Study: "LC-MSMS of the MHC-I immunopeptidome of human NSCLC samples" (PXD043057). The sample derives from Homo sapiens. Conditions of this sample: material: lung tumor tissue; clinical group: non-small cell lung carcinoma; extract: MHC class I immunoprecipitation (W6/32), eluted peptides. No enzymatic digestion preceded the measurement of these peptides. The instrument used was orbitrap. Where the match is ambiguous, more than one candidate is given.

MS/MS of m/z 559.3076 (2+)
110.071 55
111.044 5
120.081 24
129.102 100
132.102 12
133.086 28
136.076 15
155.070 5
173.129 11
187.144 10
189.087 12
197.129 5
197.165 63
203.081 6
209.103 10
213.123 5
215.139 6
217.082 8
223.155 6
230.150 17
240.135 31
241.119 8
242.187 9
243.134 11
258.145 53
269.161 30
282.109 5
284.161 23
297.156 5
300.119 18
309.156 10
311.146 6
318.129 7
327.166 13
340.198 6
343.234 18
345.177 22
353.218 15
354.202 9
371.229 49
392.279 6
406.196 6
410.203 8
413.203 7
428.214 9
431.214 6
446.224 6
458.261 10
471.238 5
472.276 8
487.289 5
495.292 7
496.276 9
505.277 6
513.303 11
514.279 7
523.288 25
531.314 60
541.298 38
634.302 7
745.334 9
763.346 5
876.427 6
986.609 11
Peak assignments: 132.102 y(1) | 269.161 y(2) | 340.198 y(3) | 471.238 y(4) | 634.302 y(5) | 763.346 y(6) | 876.427 y(7) | 242.187 b(2) | 745.334 y(6)-H2O | 110.071 H immonium | 136.076 Y immonium
Match: KLLEYMAHI (confidence 99%)
Monoisotopic mass: 1116.6002 Da
Precursor mass error: +0.4 ppm
Backbone bonds with an ion: 7 of 8
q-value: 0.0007
Protein match: Bcl-2-like protein 15 (BCL2L15, Q5TBC7)
Location: 118-126
Organism: Homo sapiens